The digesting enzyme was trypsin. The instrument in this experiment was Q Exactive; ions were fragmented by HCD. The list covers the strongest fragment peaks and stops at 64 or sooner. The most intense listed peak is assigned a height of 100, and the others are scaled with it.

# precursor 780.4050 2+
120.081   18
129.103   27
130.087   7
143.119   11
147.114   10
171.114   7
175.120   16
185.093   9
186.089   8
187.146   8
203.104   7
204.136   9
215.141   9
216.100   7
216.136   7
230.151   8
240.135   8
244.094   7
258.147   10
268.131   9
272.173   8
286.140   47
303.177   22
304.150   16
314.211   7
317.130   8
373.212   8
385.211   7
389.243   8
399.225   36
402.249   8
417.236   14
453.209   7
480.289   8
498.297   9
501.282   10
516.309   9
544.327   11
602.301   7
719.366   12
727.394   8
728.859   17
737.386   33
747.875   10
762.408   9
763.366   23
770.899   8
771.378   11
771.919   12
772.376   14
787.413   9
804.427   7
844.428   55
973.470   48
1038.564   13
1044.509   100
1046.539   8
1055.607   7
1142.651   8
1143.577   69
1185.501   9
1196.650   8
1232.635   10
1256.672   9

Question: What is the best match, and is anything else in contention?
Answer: TTTIVAEGNEAAVGAR 0.99

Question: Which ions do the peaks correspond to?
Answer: 175.120: y1; 303.177: y3; 402.249: y4; 544.327: y6; 787.413: y8; 844.428: y9; 973.470: y10; 1044.509: y11; 1143.577: y12; 1256.672: y13; 203.104: b2; 304.150: b3; 417.236: b4; 516.309: b5; 185.093: b2-H2O; 286.140: b3-H2O; 399.225: b4-H2O; 498.297: b5-H2O; 389.243: a4; 143.119: int VA-CO; 171.114: int VA; 187.146: int TI-CO; 215.141: int TI; 216.100: int NE-CO; 244.094: int NE; 314.211: int TIV